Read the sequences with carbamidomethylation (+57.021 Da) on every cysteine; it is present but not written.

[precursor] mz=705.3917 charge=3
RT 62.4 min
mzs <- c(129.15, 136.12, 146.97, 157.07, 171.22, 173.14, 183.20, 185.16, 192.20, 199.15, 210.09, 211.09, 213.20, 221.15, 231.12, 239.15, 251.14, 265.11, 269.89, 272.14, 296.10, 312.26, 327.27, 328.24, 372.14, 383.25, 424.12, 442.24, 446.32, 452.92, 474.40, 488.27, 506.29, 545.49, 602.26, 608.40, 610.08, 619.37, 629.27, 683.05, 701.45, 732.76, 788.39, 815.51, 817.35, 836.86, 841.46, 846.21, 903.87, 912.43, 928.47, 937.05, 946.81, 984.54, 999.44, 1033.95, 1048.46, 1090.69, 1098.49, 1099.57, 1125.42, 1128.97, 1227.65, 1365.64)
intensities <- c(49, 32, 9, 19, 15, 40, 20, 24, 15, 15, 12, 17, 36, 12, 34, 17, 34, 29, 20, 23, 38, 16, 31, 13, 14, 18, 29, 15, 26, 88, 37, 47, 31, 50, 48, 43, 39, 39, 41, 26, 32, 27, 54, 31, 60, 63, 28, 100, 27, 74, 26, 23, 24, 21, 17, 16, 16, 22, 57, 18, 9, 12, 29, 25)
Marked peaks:
ion	m/z
y1	146.97
y7	841.46
y8	912.43
b4	506.29
b5	619.37
b8^2+	452.92
b9^2+	488.27
b10^2+	545.49
b11^2+	602.26
b17^2+	928.47
b18^2+	984.54
y13-NH3	1365.64
y13-H2O^2+	683.05
a1 or y1-H2O	129.15
imm(Y)	136.12
Interpretation: RLHVIIGDANLAETSTYLK
Confidence: 0.99
Alternatives: none found
Calculated mass: 2113.1532 Da
Explained intensity: 30%
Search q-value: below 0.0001
Protein: Pup deamidase/depupylase (dop, A0QZ49)
Location: 240-258
Organism: Mycolicibacterium smegmatis
Precursor neutral mass: 2113.153 Da
Residues the ladder does not order: R1-V4, I6-D8, E13-Y17

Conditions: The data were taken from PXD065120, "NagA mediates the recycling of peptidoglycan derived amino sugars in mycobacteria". The sample originates from Mycolicibacterium smegmatis. Experimental condition: material: whole cells; medium: Middlebrook 7H9; time: mid-exponential phase (OD600 0.8); genotype: wild type. Peptides were produced with trypsin as the protease. Data acquired on Orbitrap Fusion. Fragment m/z values are accurate only to about 0.5.